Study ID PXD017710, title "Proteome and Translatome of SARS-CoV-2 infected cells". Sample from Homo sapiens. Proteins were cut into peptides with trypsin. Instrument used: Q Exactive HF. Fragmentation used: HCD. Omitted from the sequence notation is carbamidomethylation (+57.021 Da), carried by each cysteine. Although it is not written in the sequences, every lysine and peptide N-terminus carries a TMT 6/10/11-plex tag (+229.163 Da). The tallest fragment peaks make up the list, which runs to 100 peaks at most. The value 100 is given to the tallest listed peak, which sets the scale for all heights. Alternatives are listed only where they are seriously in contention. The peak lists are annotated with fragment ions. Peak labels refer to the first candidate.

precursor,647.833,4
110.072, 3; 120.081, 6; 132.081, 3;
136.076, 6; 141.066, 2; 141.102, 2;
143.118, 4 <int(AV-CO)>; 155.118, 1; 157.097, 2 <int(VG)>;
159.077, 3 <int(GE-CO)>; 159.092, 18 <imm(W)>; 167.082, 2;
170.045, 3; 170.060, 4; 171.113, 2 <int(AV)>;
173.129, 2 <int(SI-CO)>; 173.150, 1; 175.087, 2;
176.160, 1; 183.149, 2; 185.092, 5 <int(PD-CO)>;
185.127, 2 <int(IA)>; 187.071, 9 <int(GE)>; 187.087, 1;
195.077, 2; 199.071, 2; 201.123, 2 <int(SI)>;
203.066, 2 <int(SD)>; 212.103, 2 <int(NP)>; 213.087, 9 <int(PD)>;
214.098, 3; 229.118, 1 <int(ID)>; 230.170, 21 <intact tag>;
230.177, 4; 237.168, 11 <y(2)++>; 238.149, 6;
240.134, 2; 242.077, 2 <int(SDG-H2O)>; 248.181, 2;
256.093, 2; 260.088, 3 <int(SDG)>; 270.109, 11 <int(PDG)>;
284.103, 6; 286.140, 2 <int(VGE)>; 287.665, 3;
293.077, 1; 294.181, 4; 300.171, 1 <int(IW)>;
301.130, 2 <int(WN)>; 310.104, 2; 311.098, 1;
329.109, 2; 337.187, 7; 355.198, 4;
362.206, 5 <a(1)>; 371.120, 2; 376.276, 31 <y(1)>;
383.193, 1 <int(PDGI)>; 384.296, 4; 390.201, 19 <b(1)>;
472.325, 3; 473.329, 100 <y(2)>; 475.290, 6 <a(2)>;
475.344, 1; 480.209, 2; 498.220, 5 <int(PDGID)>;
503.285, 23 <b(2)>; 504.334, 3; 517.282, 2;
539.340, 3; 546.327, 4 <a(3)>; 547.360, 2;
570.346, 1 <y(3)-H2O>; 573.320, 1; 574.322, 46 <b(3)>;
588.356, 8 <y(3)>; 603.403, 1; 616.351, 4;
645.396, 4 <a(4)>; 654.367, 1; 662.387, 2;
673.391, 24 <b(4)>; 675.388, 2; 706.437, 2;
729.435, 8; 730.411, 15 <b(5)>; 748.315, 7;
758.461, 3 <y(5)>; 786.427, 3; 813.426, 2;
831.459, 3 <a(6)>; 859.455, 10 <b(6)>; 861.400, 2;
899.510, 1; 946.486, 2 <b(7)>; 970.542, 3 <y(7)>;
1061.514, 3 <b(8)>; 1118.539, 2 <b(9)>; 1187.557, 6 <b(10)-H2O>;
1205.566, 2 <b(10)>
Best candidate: CIAVGESDGSIWNPDGIDPK
Certainty: near certain
Formula: C107[13C]8H180N26[15N]2O37S; Theoretical neutral mass: 2587.2994 Da; Intensity explained: 75%; Cleavages seen: 15 of 19; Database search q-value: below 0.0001; Observed mass: 2587.303 Da; Order not fixed by the main ion series: I11-N13, P14-D15, G16-I17